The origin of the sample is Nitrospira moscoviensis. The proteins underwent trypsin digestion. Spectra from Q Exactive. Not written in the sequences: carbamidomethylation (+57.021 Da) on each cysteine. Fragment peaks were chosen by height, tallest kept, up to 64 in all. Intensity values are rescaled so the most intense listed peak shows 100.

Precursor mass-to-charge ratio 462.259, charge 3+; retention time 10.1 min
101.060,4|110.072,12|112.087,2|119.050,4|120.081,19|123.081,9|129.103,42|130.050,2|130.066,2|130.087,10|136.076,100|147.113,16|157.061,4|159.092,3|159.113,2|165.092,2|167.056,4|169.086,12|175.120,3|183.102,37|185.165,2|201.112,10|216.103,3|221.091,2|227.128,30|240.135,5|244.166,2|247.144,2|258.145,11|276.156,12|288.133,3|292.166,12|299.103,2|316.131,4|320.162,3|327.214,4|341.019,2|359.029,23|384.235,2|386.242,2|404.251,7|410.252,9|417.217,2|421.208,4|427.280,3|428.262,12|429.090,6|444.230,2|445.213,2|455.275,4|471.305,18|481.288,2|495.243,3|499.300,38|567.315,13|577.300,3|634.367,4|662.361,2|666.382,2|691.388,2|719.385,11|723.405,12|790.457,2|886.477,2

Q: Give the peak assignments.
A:
- 147.113: y1+ +K
- 276.156: y2+ +E
- 404.251: y3+ +K
- 567.315: y4+ +Y
- 666.382: y5+ +V
- 723.405: y6+ +G
- 886.477: y7+ +Y
- 327.214: b3+ +RVA
- 428.262: b4+ +T
- 499.300: b5+ +A
- 662.361: b6+ +Y
- 719.385: b7+ +G
- 129.103: y1-H2O+
- 130.087: y1-NH3+
- 258.145: y2-H2O+
- 386.242: y3-H2O+
- 410.252: b4-H2O+
- 481.288: b5-H2O+
- 471.305: a5+
- 634.367: a6+
- 691.388: a7+
- 221.091: int YG
- 292.166: int YK
- 320.162: int YGV
- 421.208: int YKE
- 112.087: R-NH3 immonium
- 136.076: Y immonium

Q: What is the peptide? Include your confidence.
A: RVATAYGVYKEK
Confidence: firm

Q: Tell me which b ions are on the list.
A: b3, b4, b5, b6 and b7.

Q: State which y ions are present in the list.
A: y1, y2, y3, y4, y5, y6 and y7.